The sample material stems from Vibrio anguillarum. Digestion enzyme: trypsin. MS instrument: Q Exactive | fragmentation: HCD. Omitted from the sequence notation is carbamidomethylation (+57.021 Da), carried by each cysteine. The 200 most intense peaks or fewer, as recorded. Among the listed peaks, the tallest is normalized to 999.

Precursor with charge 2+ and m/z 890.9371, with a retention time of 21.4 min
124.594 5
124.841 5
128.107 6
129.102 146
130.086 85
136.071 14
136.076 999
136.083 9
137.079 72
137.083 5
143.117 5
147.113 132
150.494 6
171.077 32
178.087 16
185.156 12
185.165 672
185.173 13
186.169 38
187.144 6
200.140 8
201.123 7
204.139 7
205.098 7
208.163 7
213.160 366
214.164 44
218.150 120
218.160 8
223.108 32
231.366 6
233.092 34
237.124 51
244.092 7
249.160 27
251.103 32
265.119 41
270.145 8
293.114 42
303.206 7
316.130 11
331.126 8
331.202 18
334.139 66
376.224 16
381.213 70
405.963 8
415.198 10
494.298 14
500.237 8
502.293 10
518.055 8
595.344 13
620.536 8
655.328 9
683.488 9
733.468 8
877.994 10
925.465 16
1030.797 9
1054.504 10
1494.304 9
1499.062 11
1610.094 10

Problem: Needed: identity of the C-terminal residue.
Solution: K, that is, lysine.

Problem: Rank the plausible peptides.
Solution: VIYSTYESNETLYAK
Chance of being right: 0.99

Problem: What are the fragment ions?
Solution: y1-H2O = 129.102; y1-NH3 = 130.086; imm. Y = 136.076; imm. Y iso1 = 137.079; y1 = 147.113; a2 = 185.165; a2 iso1 = 186.169; y2-H2O = 200.140; y2-NH3 = 201.123; b2 = 213.160; b2 iso1 = 214.164; y2 = 218.150; int. YS-CO = 223.108; int. YS-H2O = 233.092; int. TY-CO = 237.124; int. NE = 244.092; int. YS = 251.103; int. TY = 265.119; int. YE = 293.114; int. ESN = 331.126; b3 = 376.224; y3 = 381.213; y4 = 494.298; y5 = 595.344; y8 = 925.465; y9 = 1054.504

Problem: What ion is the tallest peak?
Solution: Identity of m/z 136.076: imm. Y - the immonium ion of tyrosine.

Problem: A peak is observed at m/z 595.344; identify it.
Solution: That peak, m/z 595.344, is y5: the last 5 residues (TLYAK), charge 1+.

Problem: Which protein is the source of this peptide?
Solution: Putrescine-binding periplasmic protein (ERJ77_00290, A0AAW4B520), residues 55 to 69 (not unique: other genes encoding it, 3).

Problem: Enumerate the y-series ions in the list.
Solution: y1, y2, y3, y4, y5, y8 and y9.